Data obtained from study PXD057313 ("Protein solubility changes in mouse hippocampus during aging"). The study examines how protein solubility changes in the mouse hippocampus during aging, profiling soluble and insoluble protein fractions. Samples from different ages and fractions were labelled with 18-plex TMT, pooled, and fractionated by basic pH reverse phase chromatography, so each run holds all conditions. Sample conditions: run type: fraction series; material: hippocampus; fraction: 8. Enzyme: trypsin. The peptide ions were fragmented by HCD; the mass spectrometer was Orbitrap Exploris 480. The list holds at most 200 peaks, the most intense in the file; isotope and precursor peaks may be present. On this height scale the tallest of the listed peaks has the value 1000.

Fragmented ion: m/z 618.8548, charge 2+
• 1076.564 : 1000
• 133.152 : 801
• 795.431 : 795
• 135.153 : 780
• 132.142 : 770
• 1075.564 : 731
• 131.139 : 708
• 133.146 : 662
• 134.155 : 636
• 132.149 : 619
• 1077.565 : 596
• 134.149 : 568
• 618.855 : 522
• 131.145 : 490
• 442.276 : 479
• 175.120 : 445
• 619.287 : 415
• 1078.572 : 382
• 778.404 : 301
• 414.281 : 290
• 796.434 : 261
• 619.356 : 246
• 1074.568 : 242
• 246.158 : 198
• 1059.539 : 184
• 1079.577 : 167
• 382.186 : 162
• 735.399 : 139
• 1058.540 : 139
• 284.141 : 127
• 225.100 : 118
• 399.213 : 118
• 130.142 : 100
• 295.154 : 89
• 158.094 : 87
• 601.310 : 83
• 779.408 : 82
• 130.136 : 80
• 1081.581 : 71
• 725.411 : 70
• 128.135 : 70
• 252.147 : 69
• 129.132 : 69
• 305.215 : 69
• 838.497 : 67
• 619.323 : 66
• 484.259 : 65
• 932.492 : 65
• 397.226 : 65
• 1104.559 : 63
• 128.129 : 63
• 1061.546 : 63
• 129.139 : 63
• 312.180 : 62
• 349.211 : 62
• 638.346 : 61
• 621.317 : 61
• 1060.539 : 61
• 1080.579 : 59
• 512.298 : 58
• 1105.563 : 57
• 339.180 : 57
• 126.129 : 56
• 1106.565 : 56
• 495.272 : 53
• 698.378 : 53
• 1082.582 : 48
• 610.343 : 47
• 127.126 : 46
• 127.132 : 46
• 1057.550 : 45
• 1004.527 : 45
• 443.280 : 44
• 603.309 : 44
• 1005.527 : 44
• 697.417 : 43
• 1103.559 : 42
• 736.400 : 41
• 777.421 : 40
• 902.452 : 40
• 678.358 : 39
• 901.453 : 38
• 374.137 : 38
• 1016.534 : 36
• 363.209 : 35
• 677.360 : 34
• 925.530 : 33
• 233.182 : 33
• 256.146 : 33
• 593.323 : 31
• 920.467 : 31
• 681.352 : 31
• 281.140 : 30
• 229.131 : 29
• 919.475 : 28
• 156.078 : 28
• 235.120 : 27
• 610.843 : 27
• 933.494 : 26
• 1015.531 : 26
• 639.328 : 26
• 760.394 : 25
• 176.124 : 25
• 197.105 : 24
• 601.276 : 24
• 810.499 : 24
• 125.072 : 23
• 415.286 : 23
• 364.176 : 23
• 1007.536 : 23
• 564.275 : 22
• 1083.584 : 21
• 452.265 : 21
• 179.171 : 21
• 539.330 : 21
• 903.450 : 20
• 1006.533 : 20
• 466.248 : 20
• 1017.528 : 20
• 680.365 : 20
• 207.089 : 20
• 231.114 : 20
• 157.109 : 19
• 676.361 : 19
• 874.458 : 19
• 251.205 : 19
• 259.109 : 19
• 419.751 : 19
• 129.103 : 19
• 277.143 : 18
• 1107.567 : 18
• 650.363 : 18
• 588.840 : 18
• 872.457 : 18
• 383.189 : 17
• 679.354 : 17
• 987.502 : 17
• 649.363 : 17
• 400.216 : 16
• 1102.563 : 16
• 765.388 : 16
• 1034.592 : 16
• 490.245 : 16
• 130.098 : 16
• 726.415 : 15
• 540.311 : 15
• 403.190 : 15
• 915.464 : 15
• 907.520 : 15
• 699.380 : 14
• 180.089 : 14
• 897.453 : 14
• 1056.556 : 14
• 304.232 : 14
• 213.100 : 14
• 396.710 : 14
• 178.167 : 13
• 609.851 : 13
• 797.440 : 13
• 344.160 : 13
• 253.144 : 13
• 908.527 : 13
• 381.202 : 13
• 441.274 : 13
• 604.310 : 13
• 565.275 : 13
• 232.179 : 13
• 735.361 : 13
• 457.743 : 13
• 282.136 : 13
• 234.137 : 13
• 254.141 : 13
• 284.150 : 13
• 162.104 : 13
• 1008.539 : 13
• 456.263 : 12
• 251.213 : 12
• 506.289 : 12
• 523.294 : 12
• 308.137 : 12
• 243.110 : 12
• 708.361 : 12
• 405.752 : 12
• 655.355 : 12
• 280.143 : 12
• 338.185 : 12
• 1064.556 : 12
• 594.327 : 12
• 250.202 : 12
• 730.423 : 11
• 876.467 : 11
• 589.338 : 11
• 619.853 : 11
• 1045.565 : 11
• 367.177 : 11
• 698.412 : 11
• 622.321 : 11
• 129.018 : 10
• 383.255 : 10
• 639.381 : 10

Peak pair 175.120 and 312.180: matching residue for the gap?
Taking the difference yields 137.060, in agreement with histidine (H), residue mass 137.059.

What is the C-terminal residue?
R = arginine.

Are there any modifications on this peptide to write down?
Yes. The peptide carries the following: a TMTpro tag on the N-terminus.

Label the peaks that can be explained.
y(1) (175.120); y(2) (312.180); y(3) (399.213); y(4) (512.298); y(5) (698.378); y(6) (795.431); b(1) (442.276); b(2) (539.330); b(3) (725.411); b(4) (838.497); b(4)++ (419.751); b(5) (925.530); y(1)-H2O (157.109); y(1)-NH3 (158.094); y(2)-NH3 (295.154); y(3)-H2O (381.202); y(3)-NH3 (382.186); y(4)-NH3 (495.272); y(5)-H2O (680.365); y(5)-NH3 (681.352); y(6)-H2O (777.421); y(6)-NH3 (778.404); b(5)-H2O (907.520); a(1) (414.281); a(3) (697.417); a(4) (810.499); precursor-H2O++ (609.851); precursor-NH3++ (610.343); precursor++ (618.855); internal ISH (338.185); internal PWI (397.226); internal PWIS (484.259); internal PWISH (621.317); whole tag (305.215); tag reporter (126.129); tag reporter (127.126); tag reporter (127.132); tag reporter (128.129); tag reporter (128.135); tag reporter (129.132); tag reporter (129.139); tag reporter (130.136); tag reporter (130.142); tag reporter (131.139); tag reporter (131.145); tag reporter (132.142); tag reporter (132.149); tag reporter (133.146); tag reporter (133.152); tag reporter (134.149); tag reporter (134.155); tag reporter (135.153); y(1) isotope (176.124); y(3)-NH3 isotope (383.189); y(3) isotope (400.216); a(1) isotope (415.286); b(1) isotope (443.280); precursor-NH3++ isotope (610.843); precursor++ isotope (619.356); precursor++ 2nd isotope (619.853); internal PWISH isotope (622.321); y(5) isotope (699.380); b(3) isotope (726.415); y(6)-NH3 isotope (779.408); y(6) isotope (796.434); y(6) 2nd isotope (797.440); b(5)-H2O isotope (908.527)

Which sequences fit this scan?
(+304.21)-HPWISHR (99%)